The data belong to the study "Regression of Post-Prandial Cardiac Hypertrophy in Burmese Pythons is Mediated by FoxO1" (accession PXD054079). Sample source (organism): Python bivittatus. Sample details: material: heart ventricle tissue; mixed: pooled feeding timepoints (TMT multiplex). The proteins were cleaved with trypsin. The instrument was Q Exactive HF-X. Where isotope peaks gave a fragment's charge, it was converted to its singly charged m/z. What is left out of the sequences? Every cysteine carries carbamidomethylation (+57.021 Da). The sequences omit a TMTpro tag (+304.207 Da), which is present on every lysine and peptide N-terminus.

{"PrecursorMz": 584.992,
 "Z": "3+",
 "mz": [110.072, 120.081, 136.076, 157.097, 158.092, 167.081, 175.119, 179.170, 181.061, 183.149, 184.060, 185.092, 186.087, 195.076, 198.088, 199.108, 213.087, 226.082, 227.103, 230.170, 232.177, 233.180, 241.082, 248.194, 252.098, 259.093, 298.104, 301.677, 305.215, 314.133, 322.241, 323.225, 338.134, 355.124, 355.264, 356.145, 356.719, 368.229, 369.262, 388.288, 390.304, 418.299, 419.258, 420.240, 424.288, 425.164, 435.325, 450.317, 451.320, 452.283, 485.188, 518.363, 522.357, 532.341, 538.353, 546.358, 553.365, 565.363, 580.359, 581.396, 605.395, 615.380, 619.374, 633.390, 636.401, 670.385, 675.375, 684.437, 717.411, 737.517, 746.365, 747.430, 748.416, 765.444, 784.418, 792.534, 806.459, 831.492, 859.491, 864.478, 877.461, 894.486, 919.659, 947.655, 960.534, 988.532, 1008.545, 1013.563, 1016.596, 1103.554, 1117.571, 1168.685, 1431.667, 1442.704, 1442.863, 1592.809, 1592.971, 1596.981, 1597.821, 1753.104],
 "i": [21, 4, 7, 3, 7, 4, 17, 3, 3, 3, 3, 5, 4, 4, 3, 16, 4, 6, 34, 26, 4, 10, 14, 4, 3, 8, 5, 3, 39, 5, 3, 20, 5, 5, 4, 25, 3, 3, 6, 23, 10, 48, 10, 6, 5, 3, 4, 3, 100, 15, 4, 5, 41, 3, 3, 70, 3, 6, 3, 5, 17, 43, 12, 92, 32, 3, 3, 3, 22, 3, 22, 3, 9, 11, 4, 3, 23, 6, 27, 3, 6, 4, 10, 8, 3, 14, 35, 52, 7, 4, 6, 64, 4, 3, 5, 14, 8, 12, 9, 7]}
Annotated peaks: {"451.320": "y(1)", "522.357": "y(2)", "636.401": "y(3)", "765.444": "y(4)", "894.486": "y(5)", "418.299": "b(1)", "546.358": "b(2)", "633.390": "b(3)", "859.491": "b(5)", "988.532": "b(6)", "1117.571": "b(7)", "619.374": "y(3)-NH3", "747.430": "y(4)-H2O", "748.416": "y(4)-NH3", "877.461": "y(5)-NH3", "1103.554": "y(7)-NH3", "615.380": "b(3)-H2O", "390.304": "a(1)", "518.363": "a(2)", "605.395": "a(3)", "831.492": "a(5)", "960.534": "a(6)", "157.097": "SP-CO internal", "158.092": "NA-CO internal", "167.081": "SP-H2O internal", "185.092": "SP internal", "186.087": "NA internal", "199.108": "PE-CO internal", "227.103": "PE internal", "241.082": "EE-H2O internal", "259.093": "EE internal", "314.133": "SPE internal", "338.134": "PEE-H2O internal", "356.145": "PEE internal", "485.188": "PEEE internal", "305.215": "whole tag"}
Best match: LQSPEEENAK (99%)
Calculated monoisotopic mass: 1751.9551 Da
Share of listed intensity explained: 55%
Backbone bonds with an ion: 8 of 9
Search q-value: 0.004
Source protein: Band 4.1-like protein 3 isoform X1 (EPB41L3, A0A9F5MRV5)
Cleavage: one end was not made by the enzyme
Order not shown by the fragments: P4-E5